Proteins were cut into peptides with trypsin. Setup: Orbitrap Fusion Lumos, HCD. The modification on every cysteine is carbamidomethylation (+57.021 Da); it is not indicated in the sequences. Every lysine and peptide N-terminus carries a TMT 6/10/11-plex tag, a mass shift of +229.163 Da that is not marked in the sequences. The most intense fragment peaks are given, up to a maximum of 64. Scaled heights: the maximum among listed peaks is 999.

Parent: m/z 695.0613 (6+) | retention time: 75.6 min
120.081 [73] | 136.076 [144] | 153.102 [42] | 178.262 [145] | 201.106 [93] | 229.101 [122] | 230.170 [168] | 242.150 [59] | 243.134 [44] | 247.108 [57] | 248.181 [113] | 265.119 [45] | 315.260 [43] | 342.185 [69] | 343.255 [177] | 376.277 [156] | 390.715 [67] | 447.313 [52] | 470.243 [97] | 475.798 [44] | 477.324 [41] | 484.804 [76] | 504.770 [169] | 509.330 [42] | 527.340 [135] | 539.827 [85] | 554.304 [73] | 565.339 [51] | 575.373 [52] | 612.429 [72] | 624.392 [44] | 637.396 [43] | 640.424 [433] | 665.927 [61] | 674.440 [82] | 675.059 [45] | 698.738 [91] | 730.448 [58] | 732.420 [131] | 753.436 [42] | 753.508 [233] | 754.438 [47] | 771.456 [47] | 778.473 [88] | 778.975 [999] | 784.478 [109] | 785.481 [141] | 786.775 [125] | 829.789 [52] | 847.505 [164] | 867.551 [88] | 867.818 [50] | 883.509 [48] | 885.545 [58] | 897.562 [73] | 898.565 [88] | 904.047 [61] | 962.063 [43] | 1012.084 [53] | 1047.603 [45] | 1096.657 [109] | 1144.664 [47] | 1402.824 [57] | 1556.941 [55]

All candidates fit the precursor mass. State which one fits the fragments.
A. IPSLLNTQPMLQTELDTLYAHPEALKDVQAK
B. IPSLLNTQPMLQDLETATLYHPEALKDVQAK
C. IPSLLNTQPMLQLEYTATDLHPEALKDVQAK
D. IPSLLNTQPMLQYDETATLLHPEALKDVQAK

C, that is, IPSLLNTQPMLQLEYTATDLHPEALKDVQAK.

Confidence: 99%
Annotation:
136.076,imm. Y
201.106,int(PM-CO)
229.101,int(PM)
230.170,intact tag
242.150,int(LQ)
243.134,int(LE)
247.108,int(YT-H2O)
265.119,int(YT)
315.260,a1
342.185,int(PML)
343.255,b1
376.277,y1
447.313,y2
470.243,int(QPML)
509.330,b3-H2O
527.340,b3
565.339,y11 3+
575.373,y3
612.429,a4
640.424,b4
665.927,y8 2+
674.440,y4
675.059,y14 3+
698.738,y15 3+
730.448,y9 2+
732.420,y16 3+
753.508,b5
771.456,y5-H2O
778.975,y10 2+
786.775,y17 3+
829.789,y18 3+
847.505,y11 2+
867.551,b6
883.509,int(PEALKD)
904.047,y12 2+
1012.084,y14 2+
1047.603,y15 2+
1096.657,b8
1556.941,y10